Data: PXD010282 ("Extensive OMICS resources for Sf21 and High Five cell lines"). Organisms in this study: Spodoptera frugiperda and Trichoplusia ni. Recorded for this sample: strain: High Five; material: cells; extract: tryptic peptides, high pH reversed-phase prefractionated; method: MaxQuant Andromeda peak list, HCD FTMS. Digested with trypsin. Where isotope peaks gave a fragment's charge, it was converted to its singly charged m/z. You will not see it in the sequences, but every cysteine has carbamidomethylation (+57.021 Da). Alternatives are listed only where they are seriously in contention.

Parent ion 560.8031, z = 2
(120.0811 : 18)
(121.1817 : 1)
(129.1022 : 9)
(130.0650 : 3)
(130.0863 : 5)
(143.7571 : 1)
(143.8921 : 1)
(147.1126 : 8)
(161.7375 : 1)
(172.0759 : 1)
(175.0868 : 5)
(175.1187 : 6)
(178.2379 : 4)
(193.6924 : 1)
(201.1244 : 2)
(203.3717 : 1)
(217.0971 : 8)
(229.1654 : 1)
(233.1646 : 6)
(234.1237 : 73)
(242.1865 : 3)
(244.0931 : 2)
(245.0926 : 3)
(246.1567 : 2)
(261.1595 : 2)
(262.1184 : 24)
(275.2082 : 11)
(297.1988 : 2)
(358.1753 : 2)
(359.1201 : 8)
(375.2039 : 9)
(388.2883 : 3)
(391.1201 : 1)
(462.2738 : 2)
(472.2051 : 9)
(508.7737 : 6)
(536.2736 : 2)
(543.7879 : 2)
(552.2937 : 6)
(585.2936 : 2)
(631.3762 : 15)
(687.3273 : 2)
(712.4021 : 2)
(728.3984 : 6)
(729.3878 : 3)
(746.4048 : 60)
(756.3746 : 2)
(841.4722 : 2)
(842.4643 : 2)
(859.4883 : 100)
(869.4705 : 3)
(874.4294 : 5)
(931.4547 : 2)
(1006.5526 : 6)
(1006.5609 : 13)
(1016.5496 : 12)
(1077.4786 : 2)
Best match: NFIDNELKK (99%)
Formula: C50H81N13O16
Annotated peaks:
  859.4883 y7
  234.1237 a2
  746.4048 y6
  262.1184 b2
  120.0811 F immonium
  631.3762 y5
  1006.5609 y8
  275.2082 y2
  375.2039 b3
  472.2051 int. IDNE
  129.1022 y1-H2O
  359.1201 int. DNE
  147.1126 y1
  728.3984 y6-H2O
  233.1646 int. FI-CO
  552.2937 precursor-NH3++
  130.0863 y1-NH3
  388.2883 y3
  245.0926 b2-NH3
  242.1865 int. LK
  842.4643 y7-NH3
  244.0931 int. NE
  261.1595 int. FI
  841.4722 y7-H2O
  358.1753 b3-NH3